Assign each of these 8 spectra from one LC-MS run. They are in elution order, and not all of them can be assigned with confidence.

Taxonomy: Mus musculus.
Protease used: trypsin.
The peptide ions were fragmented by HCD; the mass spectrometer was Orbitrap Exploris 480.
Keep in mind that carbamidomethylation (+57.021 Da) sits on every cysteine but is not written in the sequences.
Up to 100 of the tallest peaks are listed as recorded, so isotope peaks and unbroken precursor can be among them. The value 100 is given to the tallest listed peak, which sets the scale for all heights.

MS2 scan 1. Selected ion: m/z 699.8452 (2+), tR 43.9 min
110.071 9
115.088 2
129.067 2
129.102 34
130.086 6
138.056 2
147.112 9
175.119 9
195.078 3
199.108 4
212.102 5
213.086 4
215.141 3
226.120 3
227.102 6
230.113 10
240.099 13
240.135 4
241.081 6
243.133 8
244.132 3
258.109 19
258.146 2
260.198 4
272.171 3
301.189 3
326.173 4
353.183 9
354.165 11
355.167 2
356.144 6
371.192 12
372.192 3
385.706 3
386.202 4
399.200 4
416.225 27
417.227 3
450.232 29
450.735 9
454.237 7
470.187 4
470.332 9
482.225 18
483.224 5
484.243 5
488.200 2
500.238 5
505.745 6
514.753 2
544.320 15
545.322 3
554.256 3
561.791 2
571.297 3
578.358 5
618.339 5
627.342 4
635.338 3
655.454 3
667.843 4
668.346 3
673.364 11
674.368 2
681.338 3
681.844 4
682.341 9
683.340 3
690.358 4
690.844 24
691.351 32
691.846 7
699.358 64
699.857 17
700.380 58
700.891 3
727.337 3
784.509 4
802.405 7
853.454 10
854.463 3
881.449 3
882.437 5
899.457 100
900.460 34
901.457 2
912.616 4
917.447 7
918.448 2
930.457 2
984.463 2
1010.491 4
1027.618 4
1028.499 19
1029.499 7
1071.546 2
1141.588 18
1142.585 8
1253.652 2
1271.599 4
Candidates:
1) QELEPEEKPGSR (prob. 0.99)
Modifications: none
Calculated monoisotopic mass: 1397.6787 Da
Backbone bonds with an ion: 8 of 11
Species: Mus musculus
Ion assignments: y8 899.46; y8+i 900.46; p-H2O^2+i 691.35; y8^2 450.23; y4 416.23; p-H2O^2 690.84; y9 1028.50; b2 258.11; y10 1141.59; b4-H2O 482.23; y5 544.32; b2-H2O 240.10; b3 371.19; y6 673.36; b3-NH3 354.17; a2 230.11; b3-H2O 353.18; y1 175.12; y8^2+i 450.74; y10+i 1142.59; int EL 243.13; y9+i 1029.50; y7 802.41; p-H2O^2+2i 691.85; int EP 227.10; int EPE 356.14; y9-H2O^2 505.75; b2-NH3 241.08; y8-NH3 882.44; int PEEK 484.24; b4 500.24; b4-H2O+i 483.22; int EK-H2O 240.14; y9-H2O 1010.49; int EP-CO 199.11; y4-NH3 399.20; y4+i 417.23; y8-H2O 881.45; b3+i 372.19; y5+i 545.32; y10^2 571.30; int EL-CO 215.14; y6+i 674.37; int EK 258.15; b3-NH3+i 355.17; y9^2 514.75; y8+2i 901.46

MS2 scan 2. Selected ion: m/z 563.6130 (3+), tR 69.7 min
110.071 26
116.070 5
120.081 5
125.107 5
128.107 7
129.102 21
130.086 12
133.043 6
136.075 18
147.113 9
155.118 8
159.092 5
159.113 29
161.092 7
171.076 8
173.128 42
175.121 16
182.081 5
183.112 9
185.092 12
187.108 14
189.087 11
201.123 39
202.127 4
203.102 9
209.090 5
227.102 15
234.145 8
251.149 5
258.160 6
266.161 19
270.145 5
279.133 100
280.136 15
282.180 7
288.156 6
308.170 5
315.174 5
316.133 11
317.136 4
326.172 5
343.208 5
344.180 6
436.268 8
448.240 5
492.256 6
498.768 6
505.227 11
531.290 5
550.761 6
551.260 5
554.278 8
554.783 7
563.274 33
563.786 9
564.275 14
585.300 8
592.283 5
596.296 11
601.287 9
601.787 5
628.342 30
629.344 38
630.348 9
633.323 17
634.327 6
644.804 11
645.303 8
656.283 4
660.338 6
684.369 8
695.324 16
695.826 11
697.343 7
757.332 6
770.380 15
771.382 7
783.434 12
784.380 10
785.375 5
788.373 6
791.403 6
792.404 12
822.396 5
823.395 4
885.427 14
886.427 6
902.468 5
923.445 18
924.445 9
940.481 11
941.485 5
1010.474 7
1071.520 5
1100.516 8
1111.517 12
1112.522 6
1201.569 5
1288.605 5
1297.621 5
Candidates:
1) SISLIDFYSGECVAK (prob. 0.85)
Modifications: only the fixed ones
Calculated monoisotopic mass: 1687.8127 Da
Backbone bonds with an ion: 6 of 14
Species: Mus musculus
Ion assignments: a2 173.13; b2 201.12; b6 629.34; y3^2 159.11; y1-H2O 129.10; Imm-Y 136.08; y1-NH3 130.09; y14-H2O^2 792.40; y11^2 644.80; b6+i 630.35; b2-H2O 183.11; y1 147.11; y11^2+i 645.30; Imm-C(cam) 133.04; b3 288.16; Imm-F 120.08; b3-H2O 270.15; y11 1288.61; b2+i 202.13

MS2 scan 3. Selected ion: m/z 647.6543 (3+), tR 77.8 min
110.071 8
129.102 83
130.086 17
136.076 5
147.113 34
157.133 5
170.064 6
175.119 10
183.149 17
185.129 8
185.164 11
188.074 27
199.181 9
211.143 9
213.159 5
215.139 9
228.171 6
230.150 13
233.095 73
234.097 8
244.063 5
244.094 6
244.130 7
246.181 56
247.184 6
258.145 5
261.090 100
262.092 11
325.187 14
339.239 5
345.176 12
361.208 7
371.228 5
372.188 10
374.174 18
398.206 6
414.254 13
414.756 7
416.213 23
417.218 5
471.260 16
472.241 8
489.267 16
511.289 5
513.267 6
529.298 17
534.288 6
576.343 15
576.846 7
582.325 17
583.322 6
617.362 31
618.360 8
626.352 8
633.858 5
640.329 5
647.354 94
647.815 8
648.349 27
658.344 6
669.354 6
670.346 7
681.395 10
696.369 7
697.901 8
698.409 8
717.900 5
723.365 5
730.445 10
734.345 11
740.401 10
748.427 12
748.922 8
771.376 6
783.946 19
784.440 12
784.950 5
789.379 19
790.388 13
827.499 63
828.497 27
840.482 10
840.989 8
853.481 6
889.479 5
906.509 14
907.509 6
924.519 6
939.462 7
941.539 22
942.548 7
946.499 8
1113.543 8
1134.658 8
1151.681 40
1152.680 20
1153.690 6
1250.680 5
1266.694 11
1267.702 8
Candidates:
1) VLNELECHGVALSEQSR (prob. 0.60)
Ion assignments: a2 185.16; y13-H2O^2 734.35; y1 175.12; Imm-H 110.07; y9 946.50; y8 889.48; b2 213.16
Probable co-eluting peptide: MEIATKDPLNPIKQDVK, 3+, precursor 647.35. Ions: y1 147.11; y2 246.18; b2 261.09; y3 361.21; b3 374.17; y4 489.27; y5 617.36; y6 730.45; b7 789.38; y7 827.50; y8 941.54; y10 1151.68

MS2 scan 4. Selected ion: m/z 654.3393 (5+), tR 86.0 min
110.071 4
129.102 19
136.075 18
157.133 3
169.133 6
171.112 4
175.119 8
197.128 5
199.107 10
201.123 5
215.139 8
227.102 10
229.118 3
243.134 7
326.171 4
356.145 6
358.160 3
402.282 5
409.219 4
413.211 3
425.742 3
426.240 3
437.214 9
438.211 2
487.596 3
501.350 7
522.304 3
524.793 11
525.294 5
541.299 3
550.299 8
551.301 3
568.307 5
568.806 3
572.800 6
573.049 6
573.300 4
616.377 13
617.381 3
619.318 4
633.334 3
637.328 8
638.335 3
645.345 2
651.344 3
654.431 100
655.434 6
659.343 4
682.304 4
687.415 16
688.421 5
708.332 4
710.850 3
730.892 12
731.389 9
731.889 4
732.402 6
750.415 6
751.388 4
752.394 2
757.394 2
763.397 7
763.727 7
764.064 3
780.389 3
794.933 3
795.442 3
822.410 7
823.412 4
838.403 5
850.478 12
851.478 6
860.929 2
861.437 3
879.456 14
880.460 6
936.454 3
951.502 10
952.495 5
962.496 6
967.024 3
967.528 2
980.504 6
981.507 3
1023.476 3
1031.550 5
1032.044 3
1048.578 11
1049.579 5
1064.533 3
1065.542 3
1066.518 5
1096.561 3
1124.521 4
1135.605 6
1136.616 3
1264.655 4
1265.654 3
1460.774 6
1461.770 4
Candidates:
1) VEAHISLETPEEGTSVKPVESPTYADVVKR (prob. 0.99)
Modifications: none
Calculated monoisotopic mass: 3266.6671 Da
Backbone bonds with an ion: 20 of 29
Species: Mus musculus
Ion assignments: Imm-Y 136.08; y6 687.42; b8 879.46; y5 616.38; y7 850.48; y13^2 730.89; y9 1048.58; y9^2 524.79; int PE 227.10; int TP 199.11; y13^2+i 731.39; b4 437.21; b5 550.30; int LE-CO 215.14; b6 637.33; y1 175.12; y4 501.35; y21^3+i 763.73; int LE 243.13; y21^3 763.40; b7-H2O 732.40; y13 1460.77; int PV-CO 169.13; b9 980.50; y10 1135.61; y7+i 851.48; b7 750.42; b9-H2O 962.50; int PEE 356.15; b8+i 880.46; int PV 197.13; y9+i 1049.58; y10^2 568.31; a2 201.12; y3 402.28; y6+i 688.42; y9^2+i 525.29; y19^2 1031.55; y13+i 1461.77; a4 409.22; Imm-H 110.07; y11 1264.66; b6-H2O 619.32; y13^2+2i 731.89; int TP-CO 171.11; int PVE 326.17; y14^2 794.93; y19^2+i 1032.04; y7^2 425.74; y5+i 617.38; y10+i 1136.62; a5 522.30; y21^3+2i 764.06; b2 229.12; y13^3 487.60; y18^2 967.02; y10^2+i 568.81; y11+i 1265.65; b9+i 981.51; y7^2+i 426.24; b5+i 551.30; y14^2+i 795.44; b6+i 638.34; y18^2+i 967.53

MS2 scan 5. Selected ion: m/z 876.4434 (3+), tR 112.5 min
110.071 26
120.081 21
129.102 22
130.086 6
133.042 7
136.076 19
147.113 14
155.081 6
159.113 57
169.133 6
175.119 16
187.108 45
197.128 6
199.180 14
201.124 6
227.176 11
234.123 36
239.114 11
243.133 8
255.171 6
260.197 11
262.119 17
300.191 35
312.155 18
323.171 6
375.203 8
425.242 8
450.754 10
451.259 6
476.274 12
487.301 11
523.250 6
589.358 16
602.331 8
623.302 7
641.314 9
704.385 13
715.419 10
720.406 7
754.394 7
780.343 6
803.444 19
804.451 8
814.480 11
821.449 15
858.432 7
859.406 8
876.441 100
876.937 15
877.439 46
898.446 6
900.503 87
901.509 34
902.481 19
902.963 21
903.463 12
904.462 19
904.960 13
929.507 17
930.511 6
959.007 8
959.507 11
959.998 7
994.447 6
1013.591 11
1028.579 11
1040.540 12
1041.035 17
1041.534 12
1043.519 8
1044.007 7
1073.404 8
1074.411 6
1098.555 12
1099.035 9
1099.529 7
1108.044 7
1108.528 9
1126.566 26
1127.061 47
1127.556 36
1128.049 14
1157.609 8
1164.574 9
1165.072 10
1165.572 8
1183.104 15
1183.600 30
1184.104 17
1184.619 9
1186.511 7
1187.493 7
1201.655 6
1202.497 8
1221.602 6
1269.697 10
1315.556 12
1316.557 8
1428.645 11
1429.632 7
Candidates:
1) SVILEGDQEHSYGAQIPVDLSELK (prob. 0.99)
Modifications: none
Calculated monoisotopic mass: 2626.3126 Da
Backbone bonds with an ion: 14 of 23
Species: Mus musculus
Ion assignments: p^3 876.44; y8 900.50; a2 159.11; b2 187.11; b3 300.19; y8+i 901.51; Imm-H 110.07; y1-H2O 129.10; y7 803.44; Imm-Y 136.08; int PVD 312.16; y5 589.36; y1 147.11; y6 704.39; y4 476.27; y9 1013.59; y2 260.20; y12 1269.70; y21^2+i 1165.07; y8^2 450.75; y21^2 1164.57; int PVDLSE 641.31; b10 1108.53; y20-H2O^2 1099.04; y21^2+2i 1165.57; y19^2 1043.52; int IPVD 425.24; y7+i 804.45; y20-H2O^2+i 1099.53; y20^2 1108.04; y1-NH3 130.09; y8^2+i 451.26

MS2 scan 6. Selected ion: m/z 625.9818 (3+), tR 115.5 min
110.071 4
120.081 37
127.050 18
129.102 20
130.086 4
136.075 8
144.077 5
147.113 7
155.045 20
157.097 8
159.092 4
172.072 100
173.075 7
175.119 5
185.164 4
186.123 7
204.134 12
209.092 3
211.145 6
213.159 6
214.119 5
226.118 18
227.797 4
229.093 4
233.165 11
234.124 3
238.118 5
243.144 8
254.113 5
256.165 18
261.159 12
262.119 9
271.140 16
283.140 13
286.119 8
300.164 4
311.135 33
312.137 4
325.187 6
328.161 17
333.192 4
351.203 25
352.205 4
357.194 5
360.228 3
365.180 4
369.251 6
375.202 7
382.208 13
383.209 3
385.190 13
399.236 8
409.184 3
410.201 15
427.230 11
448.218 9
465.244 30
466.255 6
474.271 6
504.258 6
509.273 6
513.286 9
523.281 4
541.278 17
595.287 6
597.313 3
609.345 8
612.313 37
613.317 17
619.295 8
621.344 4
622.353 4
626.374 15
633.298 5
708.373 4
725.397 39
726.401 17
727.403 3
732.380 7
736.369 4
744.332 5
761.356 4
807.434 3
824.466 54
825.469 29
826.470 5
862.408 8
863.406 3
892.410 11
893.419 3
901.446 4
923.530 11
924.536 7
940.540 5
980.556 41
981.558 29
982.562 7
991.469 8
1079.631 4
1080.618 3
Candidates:
1) DKIFYSFLTQEGNWK (prob. 0.90)
Modifications: none
Calculated monoisotopic mass: 1874.9203 Da
Backbone bonds with an ion: 7 of 14
Ion assignments: Imm-F 120.08; y1-H2O 129.10; b2-H2O 226.12; y7 862.41; Imm-Y 136.08; y1 147.11; y4 504.26; y5 633.30; y6-NH3 744.33; y2 333.19; y6 761.36; b6-H2O 736.37; y1-NH3 130.09; Imm-W 159.09; b7 901.45; y7+i 863.41
Probable co-eluting peptide: GNVGVVLFNFGK, 2+, precursor 625.85. Ions: b2 172.07; y2 204.13; b3 271.14; b4 328.16; y3 351.20; b5 427.23; y4 465.24; y5 612.31; y6 725.40; y7 824.47; y8 923.53; y9 980.56; y10 1079.63

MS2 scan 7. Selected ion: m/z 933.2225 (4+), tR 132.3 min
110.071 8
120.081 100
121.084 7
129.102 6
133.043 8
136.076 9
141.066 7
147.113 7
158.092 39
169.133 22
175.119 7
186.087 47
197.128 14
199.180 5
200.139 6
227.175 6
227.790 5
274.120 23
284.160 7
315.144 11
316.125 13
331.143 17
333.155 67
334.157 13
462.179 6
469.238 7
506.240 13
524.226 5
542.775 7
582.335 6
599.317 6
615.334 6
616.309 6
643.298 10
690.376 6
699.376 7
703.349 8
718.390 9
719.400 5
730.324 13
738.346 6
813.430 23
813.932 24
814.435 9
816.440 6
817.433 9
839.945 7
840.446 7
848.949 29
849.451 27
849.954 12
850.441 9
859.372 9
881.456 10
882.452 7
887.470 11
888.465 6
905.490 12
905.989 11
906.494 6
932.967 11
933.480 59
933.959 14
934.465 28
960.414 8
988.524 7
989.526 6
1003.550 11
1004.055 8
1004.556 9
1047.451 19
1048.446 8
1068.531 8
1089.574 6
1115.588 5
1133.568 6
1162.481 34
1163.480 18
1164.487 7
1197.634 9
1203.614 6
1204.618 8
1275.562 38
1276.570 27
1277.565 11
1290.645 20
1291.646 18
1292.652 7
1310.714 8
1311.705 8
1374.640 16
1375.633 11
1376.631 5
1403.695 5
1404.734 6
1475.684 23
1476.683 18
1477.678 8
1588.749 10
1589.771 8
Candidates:
1) NAFPVSGQLYTTHLLSLDALLTVIDSTESHCQAK (prob. 0.90)
Modifications: only the fixed ones
Calculated monoisotopic mass: 3728.8720 Da
Backbone bonds with an ion: 15 of 33
Species: Mus musculus
Ion assignments: Imm-F 120.08; b3 333.16; b2 186.09; a2 158.09; y11 1275.56; y10 1162.48; y11+i 1276.57; b15-NH3^2+i 813.93; y13 1475.68; b15-NH3^2 813.43; int PV-CO 169.13; y9 1047.45; y10+i 1163.48; y13+i 1476.68; y12 1374.64; int PV 197.13; y4 506.24; y6 730.32; b3-NH3 316.13; b3+i 334.16; y12+i 1375.63; b3-H2O 315.14; y11+2i 1277.57; y5 643.30; y14 1588.75; y7 859.37; Imm-Y 136.08; b15-NH3^2+2i 814.44; y8 960.41; Imm-H 110.07; y13+2i 1477.68; Imm-C(cam) 133.04; y9+i 1048.45; int PVS 284.16; int PVSGQ 469.24; Imm-F+i 121.08; y10+2i 1164.49; y1 147.11; b6 616.31; y2-H2O 200.14; y1-H2O 129.10; y13^2 738.35; int LL 227.18; y12+2i 1376.63; y9^2 524.23; int LL-CO 199.18
Probable co-eluting peptide: AVCMLSNTTAIAEAWAR, 2+, precursor 932.96. Ions: y1 175.12; b3 331.14; y6 703.35; y7 816.44; y8 887.47; y9 988.52; y10 1089.57; y11 1203.61; y12 1290.65

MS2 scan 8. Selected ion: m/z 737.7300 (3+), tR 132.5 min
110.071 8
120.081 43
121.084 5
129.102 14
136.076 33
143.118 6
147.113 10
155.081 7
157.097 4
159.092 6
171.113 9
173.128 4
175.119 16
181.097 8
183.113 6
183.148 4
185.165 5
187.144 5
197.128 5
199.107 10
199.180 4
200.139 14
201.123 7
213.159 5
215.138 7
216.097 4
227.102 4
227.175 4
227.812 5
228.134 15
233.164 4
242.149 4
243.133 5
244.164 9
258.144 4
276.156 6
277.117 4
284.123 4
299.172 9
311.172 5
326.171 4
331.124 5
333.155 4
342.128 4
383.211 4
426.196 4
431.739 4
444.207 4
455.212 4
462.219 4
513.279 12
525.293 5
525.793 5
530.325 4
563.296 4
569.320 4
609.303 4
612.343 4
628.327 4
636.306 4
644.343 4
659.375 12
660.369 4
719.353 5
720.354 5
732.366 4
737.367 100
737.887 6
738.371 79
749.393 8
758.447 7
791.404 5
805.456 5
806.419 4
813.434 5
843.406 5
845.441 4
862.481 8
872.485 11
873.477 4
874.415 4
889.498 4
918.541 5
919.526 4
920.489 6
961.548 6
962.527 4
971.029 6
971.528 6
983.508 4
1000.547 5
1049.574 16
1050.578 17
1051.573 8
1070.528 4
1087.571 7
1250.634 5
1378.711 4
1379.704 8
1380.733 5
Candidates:
1) QDAIHAILVYSQNVEELLR (prob. 0.99)
Modifications: none
Calculated monoisotopic mass: 2210.1695 Da
Backbone bonds with an ion: 11 of 18
Ion assignments: Imm-Y 136.08; y1 175.12; y5 659.38; y7 872.49; b7 749.39; b8 862.48; Imm-H 110.07; y9 1087.57; y6 758.45; b9 961.55; y8 1000.55; y10 1250.63; b7-NH3 732.37; y4 530.33; y8-NH3 983.51; b8-NH3 845.44; b6 636.31; b8^2 431.74; y9-NH3 1070.53; a2 216.10